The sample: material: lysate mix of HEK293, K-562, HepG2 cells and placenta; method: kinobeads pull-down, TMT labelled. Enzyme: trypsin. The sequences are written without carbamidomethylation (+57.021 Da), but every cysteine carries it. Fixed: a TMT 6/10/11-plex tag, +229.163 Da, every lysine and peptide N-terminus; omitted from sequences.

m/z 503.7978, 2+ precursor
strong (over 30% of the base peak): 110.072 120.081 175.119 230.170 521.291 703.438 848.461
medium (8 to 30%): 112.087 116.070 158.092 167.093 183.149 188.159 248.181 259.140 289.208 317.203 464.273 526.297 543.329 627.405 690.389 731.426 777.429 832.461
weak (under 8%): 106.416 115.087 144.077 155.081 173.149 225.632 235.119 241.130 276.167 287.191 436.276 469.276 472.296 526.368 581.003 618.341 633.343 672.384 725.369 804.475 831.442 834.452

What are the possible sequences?
SFGPLTR - strong, 95%

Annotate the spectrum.
b(3) = 521.291; y(1) = 175.119; whole tag = 230.170; a(5) = 703.438; imm. F = 120.081; b(5) = 731.426; b(1) = 317.203; y(2)-NH3 = 259.140; y(1)-NH3 = 158.092; y(6) = 690.389; y(5) = 543.329; imm. R-NH3 = 112.087; a(1) = 289.208; b(2) = 464.273; y(5)-NH3 = 526.297; b(6) = 832.461; a(2) = 436.276; y(2) = 276.167; y(4)-NH3 = 469.276; internal-GP = 155.081; b(4) = 618.341; y(6)-H2O = 672.384